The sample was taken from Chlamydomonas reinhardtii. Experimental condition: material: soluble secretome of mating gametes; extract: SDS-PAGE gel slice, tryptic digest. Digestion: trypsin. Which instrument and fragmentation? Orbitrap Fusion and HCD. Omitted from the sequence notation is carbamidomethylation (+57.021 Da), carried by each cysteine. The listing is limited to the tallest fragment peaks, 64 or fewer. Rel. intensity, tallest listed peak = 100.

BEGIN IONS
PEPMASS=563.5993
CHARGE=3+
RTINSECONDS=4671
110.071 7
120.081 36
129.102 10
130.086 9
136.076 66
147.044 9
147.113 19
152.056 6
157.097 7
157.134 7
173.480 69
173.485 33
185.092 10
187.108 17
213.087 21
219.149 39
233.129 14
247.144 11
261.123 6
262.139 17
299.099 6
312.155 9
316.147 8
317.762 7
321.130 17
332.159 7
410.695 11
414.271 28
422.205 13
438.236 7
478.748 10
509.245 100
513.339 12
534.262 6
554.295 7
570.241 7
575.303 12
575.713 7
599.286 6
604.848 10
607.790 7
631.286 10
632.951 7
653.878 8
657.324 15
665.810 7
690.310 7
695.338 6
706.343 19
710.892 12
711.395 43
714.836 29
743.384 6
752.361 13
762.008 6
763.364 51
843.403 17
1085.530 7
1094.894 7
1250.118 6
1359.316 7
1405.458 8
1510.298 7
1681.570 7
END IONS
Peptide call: YPDVEEIHMAEIDK (near certain)
Molecular formula: C74H113N17O26S | Calculated mass: 1687.7763 Da | Error: -0.2 ppm | Explained intensity: 45% | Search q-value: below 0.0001 | Protein match: spermidine synthase (CHLRE_12g558450v5, A8JGX0) | Protein positions: 113-126 | Species: Chlamydomonas reinhardtii | Observed mass: 1687.776 Da | Residues whose order the peaks leave open: A10-I12
Peak identities:
ion	m/z
y1+	147.113
y2+	262.139
y5+	575.303
y6+	706.343
y7+	843.403
y7++	422.205
y8++	478.748
y9+	1085.530
y10++	607.790
y11++	657.324
y12++	714.836
y13++	763.364
y13+++	509.245
b2+	261.123
y1-H2O+	129.102
y1-NH3+	130.086
y9-H2O++	534.262
a2+	233.129
int. PDV	312.155
int. PDVEE	570.241
imm H	110.071
imm Y	136.076